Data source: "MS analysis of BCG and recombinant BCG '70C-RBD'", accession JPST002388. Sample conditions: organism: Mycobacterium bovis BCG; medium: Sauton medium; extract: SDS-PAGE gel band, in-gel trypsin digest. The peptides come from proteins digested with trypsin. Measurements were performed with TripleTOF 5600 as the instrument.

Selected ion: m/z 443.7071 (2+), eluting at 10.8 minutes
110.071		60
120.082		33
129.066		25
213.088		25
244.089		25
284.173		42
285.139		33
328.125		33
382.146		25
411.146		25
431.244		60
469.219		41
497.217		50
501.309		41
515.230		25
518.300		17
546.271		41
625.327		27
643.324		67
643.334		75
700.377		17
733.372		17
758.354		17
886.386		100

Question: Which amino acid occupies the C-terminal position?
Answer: That is lysine (K).

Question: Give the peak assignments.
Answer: 643.324 y5+; 431.244 y3+; 110.071 imm. H; 497.217 int. PDFH; 284.173 y2+; 546.271 y4+; 120.082 imm. F; 129.066 b2+; 213.088 int. DP; 244.089 b3+; 758.354 y6+

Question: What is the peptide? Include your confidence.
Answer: GADPDFHK (99%)

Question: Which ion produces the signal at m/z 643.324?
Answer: m/z 643.324 is due to y5+, that is, the last 5 residues (PDFHK), charge 1+.